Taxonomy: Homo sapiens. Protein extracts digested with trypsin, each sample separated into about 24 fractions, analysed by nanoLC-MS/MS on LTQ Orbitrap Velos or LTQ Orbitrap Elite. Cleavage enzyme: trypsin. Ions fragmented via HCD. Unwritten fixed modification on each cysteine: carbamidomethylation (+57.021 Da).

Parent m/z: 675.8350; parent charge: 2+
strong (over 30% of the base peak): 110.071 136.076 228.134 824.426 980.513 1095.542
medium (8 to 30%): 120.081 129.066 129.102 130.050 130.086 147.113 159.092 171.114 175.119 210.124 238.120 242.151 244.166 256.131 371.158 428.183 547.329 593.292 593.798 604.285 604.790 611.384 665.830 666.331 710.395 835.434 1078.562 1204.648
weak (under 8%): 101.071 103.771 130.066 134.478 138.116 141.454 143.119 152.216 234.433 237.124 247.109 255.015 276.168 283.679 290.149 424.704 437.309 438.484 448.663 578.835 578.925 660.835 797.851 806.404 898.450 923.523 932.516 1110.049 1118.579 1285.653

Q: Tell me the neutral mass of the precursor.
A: M = (m/z − 1.00728) × 2 = 1349.655 Da.

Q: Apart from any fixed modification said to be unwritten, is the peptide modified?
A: Yes, it bears acetylation on the N-terminus.

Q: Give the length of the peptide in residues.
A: Residues: 12.

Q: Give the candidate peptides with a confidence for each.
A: [Acetyl]-NVDGVNYASITR (almost certain)

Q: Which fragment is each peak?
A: 175.119 y1; 276.168 y2; 547.329 y5; 710.395 y6; 824.426 y7; 980.513 y9; 1095.542 y10; 256.131 b2; 371.158 b3; 428.183 b4; 806.404 y7-H2O; 238.120 b2-H2O; 129.066 a1; 228.134 a2; 136.076 immonium Y

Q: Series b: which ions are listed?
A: b2, b3 and b4.

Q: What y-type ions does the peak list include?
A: y1, y2, y5, y6, y7, y9 and y10.

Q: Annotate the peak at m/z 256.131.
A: You are looking at b2 at m/z 256.131, which corresponds to the first 2 residues (NV), charge 1+.

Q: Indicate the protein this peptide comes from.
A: Cathepsin Z (CTSZ, Q9UBR2), residues 70 to 81.